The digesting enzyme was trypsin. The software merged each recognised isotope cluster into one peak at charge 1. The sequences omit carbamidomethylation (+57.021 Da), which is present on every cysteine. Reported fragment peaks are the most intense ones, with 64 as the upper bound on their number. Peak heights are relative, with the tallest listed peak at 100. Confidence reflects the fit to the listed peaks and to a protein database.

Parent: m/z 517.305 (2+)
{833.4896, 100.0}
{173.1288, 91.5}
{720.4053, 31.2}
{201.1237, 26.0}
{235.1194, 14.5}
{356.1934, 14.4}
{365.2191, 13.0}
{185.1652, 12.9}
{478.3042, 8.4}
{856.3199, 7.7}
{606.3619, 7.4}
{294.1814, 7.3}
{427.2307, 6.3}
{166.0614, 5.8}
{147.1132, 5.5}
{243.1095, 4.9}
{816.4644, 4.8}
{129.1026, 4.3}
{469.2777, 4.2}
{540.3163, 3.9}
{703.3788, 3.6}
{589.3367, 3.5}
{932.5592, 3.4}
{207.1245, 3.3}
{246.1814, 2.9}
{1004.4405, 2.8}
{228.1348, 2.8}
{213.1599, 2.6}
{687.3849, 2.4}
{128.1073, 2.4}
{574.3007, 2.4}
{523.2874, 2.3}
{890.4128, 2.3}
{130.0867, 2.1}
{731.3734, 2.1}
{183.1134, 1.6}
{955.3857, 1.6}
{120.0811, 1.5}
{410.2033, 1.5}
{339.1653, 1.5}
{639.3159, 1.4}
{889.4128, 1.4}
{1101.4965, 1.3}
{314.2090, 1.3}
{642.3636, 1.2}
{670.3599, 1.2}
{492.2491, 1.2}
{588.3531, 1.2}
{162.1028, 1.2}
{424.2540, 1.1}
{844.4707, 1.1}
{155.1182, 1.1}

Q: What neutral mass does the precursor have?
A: Mass (neutral) 1032.595 Da, computed as (m/z − 1.00728) × 2.

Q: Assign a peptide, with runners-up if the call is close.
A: TVLNQIAFK, 0.99

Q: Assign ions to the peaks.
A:
147.1132 y1
294.1814 y2
365.2191 y3
478.3042 y4
606.3619 y5
720.4053 y6
833.4896 y7
932.5592 y8
201.1237 b2
314.2090 b3
129.1026 y1-18
130.0867 y1-17
589.3367 y5-17
703.3788 y6-17
816.4644 y7-17
183.1134 b2-18
173.1288 a2
185.1652 int(VL-28)
213.1599 int(VL)
228.1348 int(LN)
243.1095 int(NQ)
356.1934 int(LNQ)
427.2307 int(NQIA)
469.2777 int(LNQI)
120.0811 imm(F)

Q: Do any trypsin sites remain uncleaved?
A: Missed sites: 0.

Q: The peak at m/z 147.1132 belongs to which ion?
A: m/z 147.1132 = y1; the last residue (K), charge 1+.